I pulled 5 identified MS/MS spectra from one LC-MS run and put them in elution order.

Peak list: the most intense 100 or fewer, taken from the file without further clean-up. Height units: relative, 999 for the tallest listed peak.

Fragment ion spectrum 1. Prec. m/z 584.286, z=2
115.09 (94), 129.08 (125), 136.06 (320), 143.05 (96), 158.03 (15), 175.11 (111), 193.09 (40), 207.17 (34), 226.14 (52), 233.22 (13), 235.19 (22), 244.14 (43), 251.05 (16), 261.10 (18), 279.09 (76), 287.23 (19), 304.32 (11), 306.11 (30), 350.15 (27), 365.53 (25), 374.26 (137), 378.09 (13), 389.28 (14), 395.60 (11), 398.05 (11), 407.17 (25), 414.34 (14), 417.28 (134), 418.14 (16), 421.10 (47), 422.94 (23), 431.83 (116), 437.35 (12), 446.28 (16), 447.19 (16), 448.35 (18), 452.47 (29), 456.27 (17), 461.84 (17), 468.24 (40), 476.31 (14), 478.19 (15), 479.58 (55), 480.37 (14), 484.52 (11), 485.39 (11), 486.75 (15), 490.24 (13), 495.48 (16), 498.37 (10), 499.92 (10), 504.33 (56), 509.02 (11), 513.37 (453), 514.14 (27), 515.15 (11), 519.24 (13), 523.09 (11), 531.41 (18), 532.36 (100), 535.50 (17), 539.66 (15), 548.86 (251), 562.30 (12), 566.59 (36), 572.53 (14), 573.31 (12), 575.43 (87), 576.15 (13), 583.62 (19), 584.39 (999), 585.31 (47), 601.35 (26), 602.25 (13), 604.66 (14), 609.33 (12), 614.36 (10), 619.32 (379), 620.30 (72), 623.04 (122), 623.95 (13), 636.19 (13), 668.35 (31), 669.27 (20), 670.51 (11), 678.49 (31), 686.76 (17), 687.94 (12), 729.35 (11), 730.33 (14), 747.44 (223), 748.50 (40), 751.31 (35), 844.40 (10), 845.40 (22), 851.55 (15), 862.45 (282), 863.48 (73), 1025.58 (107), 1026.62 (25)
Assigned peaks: y1 +R 175.11 | y2 +E 304.32 | y3 +L 417.28 | y4 +D 532.36 | y5 +S 619.32 | y6 +K 747.44 | y6^2 374.26 | y7 +D 862.45 | y7^2 431.83 | y8 +Y 1025.58 | y8^2 513.37 | y9^2 +A 548.86 | b2 +AA 143.05 | b3 +Y 306.11 | b4 +D 421.10 | b7 +KSD 751.31 | y5-18 601.35 | y7-18 844.40 | y7-17 845.40 | y8-18^2 504.33 | a2 115.09 | prec-18^2 575.43 | immonium Y 136.06 | y3 isotope 418.14 | y5 isotope 620.30 | y6 isotope 748.50 | y7 isotope 863.48 | y8 isotope 1026.62
Leading candidate: AAYDKSDLER, confident
Monoisotopic mass: 1166.5568 Da
Cleavages seen: 9 of 9
Protein: Ribosome-recycling factor (frr, A0A147I209)

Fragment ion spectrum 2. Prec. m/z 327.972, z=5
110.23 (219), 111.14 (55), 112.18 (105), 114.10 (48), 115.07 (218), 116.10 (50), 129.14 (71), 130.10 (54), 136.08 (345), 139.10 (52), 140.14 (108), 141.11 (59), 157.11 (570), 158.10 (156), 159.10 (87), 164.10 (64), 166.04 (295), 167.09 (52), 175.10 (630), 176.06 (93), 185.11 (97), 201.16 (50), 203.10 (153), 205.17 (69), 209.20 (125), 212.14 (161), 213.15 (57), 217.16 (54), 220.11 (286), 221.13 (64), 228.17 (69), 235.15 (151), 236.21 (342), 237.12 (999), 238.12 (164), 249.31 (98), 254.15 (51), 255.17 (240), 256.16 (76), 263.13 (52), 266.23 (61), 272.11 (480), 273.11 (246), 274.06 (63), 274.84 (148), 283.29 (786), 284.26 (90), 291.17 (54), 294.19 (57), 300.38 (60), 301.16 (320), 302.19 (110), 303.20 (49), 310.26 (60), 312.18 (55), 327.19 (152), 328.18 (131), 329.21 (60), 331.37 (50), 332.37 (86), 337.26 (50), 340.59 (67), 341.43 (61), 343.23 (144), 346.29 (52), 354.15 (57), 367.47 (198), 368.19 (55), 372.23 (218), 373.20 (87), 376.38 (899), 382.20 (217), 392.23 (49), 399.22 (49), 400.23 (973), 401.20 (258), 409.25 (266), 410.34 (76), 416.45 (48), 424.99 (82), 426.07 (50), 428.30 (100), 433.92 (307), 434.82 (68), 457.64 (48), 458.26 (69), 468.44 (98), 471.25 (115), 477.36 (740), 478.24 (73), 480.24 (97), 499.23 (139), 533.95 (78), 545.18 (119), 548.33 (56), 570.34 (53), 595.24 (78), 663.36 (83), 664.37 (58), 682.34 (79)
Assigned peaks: y1 +R 175.10 | y2 +P 272.11 | y3 +H 409.25 | y4^2 +R 283.29 | y6^2 +AD 376.38 | y7^2 +D 433.92 | y8^2 +S 477.36 | b2 +VH 237.12 | b3 +Y 400.23 | b4 +V 499.23 | b5 +A 570.34 | y1-18 157.11 | y2-17 255.17 | y3-17 392.23 | y4-17 548.33 | y5-17 663.36 | b3-18 382.20 | a2 209.20 | a3 372.23 | a4 471.25 | immonium Y 136.08 | b3 isotope 401.20 | y3 isotope 410.34
Leading candidate: VHYVAISDADRHPR, confident
Monoisotopic mass: 1634.8277 Da
Cleavages seen: 11 of 13

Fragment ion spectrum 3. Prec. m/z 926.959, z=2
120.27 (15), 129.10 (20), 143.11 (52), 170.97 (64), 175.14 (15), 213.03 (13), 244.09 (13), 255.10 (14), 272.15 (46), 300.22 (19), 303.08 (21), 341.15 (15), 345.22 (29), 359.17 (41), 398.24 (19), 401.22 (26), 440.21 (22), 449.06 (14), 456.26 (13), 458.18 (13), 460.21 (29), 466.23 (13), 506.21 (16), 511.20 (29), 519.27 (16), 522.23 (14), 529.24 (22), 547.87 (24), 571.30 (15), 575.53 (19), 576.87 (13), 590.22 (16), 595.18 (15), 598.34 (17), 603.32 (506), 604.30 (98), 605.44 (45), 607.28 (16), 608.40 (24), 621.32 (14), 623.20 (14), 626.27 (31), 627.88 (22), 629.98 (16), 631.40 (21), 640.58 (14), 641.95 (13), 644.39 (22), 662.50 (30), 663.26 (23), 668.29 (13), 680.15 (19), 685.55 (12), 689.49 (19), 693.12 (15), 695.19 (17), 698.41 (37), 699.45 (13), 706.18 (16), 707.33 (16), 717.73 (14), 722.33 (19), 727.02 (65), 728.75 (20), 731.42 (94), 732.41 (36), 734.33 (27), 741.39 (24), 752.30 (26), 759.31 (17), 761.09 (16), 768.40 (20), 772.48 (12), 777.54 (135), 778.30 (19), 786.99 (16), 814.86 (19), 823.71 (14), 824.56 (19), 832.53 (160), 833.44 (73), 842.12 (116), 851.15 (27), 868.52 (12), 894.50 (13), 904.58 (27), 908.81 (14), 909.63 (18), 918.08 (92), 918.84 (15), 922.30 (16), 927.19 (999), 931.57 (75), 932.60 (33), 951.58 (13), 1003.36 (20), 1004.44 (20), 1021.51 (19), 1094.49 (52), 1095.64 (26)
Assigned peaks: y1 +R 175.14 | y3 +SP 359.17 | y4 +F 506.21 | y5 +P 603.32 | y6 +K 731.42 | y7 +T 832.53 | y8 +V 931.57 | y9 +Y 1094.49 | y13^2 727.02 | y14^2 +T 777.54 | y15^2 +E 842.12 | b2 +GL 170.97 | b3 +E 300.22 | b4 +T 401.22 | b5 +G 458.18 | b6 +A 529.24 | b8 +DD 759.31 | b9 +Y 922.30 | b10 +V 1021.51 | y2-17 255.10 | y3-18 341.15 | b5-18 440.21 | b6-18 511.20 | b7-18 626.27 | b8-18 741.39 | a2 143.11 | prec-18^2 918.08 | y5 isotope 604.30 | y6 isotope 732.41 | y7 isotope 833.44 | y8 isotope 932.60 | y9 isotope 1095.64
Leading candidate: GLETGADDYVTKPFSPR, confident
Monoisotopic mass: 1851.9003 Da
Cleavages seen: 13 of 16

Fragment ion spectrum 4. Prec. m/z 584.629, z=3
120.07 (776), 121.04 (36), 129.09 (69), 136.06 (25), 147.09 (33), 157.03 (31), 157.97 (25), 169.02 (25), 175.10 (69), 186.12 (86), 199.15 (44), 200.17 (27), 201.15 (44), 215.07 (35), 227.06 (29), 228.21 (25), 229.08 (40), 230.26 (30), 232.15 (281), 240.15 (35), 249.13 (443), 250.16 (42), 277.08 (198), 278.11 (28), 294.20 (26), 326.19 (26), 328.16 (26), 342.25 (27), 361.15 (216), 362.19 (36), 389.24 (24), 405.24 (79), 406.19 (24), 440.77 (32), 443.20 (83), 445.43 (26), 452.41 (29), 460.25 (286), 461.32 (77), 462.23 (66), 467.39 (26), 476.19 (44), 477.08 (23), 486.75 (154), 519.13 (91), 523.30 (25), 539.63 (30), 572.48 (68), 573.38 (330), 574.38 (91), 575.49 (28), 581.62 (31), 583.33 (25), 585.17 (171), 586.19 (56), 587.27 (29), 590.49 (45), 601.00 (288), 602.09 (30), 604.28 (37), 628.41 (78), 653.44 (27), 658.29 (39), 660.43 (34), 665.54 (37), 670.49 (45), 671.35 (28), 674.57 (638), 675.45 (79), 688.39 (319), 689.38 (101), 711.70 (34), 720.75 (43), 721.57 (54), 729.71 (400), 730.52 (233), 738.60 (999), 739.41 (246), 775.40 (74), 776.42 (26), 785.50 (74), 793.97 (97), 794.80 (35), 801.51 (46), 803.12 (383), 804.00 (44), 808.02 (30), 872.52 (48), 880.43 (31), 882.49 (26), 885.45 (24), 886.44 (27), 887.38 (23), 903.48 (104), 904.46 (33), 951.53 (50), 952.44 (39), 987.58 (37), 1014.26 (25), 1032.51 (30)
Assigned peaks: y1 +R 175.10 | y2 +G 232.15 | y3 +E 361.15 | y4 +V 460.25 | y5 +L 573.38 | y6 +D 688.39 | y7 +L 801.51 | y8 +A 872.52 | y9 +D 987.58 | y11^2 +GR 601.00 | y12^2 +F 674.57 | y13^2 +Q 738.60 | y14^2 +E 803.12 | b2 +FE 277.08 | b3 +Q 405.24 | b7 880.43 | b8 +A 951.53 | y4-17 443.20 | y14-18^2 793.97 | a2 249.13 | immonium F 120.07 | y3 isotope 362.19 | b3 isotope 406.19 | y4 isotope 461.32 | y5 isotope 574.38 | y6 isotope 689.38
Leading candidate: FEQFGRDALDLVEGR, confident
Monoisotopic mass: 1750.8638 Da
Cleavages seen: 13 of 14
Protein: Ribonuclease D (rnd, A0ABU5LL19)

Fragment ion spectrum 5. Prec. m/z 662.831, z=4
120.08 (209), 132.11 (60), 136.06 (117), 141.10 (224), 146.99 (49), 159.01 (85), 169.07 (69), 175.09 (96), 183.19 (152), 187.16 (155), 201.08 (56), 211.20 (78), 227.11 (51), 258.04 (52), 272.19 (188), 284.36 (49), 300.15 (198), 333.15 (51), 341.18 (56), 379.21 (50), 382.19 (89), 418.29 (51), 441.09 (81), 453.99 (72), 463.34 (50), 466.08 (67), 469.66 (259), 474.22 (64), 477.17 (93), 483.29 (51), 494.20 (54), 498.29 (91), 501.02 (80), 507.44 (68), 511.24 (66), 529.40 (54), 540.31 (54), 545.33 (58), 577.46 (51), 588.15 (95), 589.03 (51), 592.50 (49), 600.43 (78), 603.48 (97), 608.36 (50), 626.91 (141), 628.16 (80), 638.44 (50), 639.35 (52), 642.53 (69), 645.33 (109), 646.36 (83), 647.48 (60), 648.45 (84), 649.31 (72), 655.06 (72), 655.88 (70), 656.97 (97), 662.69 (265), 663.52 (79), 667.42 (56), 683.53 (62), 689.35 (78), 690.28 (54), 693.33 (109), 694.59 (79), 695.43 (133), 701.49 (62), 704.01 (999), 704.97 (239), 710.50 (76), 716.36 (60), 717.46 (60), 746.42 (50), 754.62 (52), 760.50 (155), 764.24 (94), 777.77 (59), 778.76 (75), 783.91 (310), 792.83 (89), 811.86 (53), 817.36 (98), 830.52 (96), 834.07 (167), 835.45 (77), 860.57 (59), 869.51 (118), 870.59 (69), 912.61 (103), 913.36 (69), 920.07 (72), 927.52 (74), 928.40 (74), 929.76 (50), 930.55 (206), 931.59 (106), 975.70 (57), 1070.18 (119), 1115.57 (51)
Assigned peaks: y1 +R 175.09 | y3 +HE 441.09 | y4 +G 498.29 | y5 +F 645.33 | y6 +T 746.42 | y8 +PS 930.55 | y10 +GQ 1115.57 | y11^2 +H 626.91 | y13^2 +PG 704.01 | y13^3 469.66 | y14^2 +I 760.50 | y15^2 +F 834.07 | y16^2 +A 869.51 | y17^2 +T 920.07 | y18^3 +E 656.97 | y20^2 +GN 1070.18 | y22^3 +PL 783.91 | b2 +LW 300.15 | b3-18 379.21 | a2 272.19 | immonium F 120.08 | immonium W 159.01 | y8 isotope 931.59
Leading candidate: LWPLGNETAFIPGHGQPSTFGHER, confident
Monoisotopic mass: 2647.2932 Da
Cleavages seen: 16 of 23

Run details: Species in the dataset: Rhizobium sp. Leaf68 and Sphingomonas sp. Leaf257. Enzyme: trypsin. For these measurements the instrument was Orbitrap Fusion and fragmentation was done by HCD. MS2 resolution: low (0.5 m/z tolerance).